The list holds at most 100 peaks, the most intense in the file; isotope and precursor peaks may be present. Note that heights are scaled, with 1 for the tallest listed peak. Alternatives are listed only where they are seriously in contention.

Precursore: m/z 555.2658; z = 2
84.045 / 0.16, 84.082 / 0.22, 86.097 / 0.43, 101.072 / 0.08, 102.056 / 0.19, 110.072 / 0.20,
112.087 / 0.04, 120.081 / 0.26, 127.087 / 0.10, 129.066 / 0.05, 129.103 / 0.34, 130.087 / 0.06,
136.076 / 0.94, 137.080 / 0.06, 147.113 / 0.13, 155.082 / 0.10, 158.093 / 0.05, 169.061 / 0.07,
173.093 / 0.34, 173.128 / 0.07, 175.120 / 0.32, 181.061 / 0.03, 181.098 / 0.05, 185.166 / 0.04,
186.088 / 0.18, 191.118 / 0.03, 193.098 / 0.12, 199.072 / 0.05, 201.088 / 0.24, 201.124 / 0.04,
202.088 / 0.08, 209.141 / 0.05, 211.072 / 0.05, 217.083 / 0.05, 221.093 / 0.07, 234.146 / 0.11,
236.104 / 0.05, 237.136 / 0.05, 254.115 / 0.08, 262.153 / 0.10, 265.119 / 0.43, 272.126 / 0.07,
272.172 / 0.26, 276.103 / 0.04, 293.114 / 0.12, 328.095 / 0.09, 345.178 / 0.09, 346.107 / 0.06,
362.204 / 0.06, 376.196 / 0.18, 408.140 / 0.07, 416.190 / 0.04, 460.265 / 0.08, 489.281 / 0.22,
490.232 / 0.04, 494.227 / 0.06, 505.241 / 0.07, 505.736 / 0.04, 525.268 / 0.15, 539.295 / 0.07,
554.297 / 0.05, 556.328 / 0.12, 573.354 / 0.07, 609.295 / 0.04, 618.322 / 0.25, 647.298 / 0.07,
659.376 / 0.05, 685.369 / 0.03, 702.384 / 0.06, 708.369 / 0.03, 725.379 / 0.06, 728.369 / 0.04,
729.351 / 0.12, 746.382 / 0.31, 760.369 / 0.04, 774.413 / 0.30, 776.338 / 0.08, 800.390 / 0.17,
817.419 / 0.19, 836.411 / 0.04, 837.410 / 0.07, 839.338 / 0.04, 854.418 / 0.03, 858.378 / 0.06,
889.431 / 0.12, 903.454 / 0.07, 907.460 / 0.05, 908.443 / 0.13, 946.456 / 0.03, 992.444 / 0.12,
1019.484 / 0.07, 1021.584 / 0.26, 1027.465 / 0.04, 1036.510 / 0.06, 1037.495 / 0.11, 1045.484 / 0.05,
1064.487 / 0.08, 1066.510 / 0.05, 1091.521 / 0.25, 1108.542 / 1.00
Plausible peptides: {"YEDEINK[Carbamyl]R": 0.75, "anything else": 0.25}
Measured neutral mass: 1108.517 Da
Peak identities: immonium E-H2O 84.045, immonium L/I 86.097, immonium E 102.056, immonium R-NH3 112.087, immonium Y 136.076, immonium Y isotope 137.080, y1-NH3 158.093, y1 175.120, a2 265.119, b2 293.114, b3 408.140, y3 460.265, y4 573.354, y5-NH3 685.369, y5 702.384, y6-NH3 800.390, y6 817.419, y7 946.456

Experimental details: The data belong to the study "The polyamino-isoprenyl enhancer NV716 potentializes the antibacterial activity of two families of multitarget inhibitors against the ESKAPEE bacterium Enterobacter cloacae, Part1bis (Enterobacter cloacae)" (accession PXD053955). This sample is of Enterobacter cloacae origin. The sample: strain: ATCC 23355; material: cell lysate; extract: streptavidin enrichment of click-labelled proteins. Protease: trypsin. The measurements were made on Q Exactive Plus. Charge deconvolution was applied to those fragments whose charge was readable.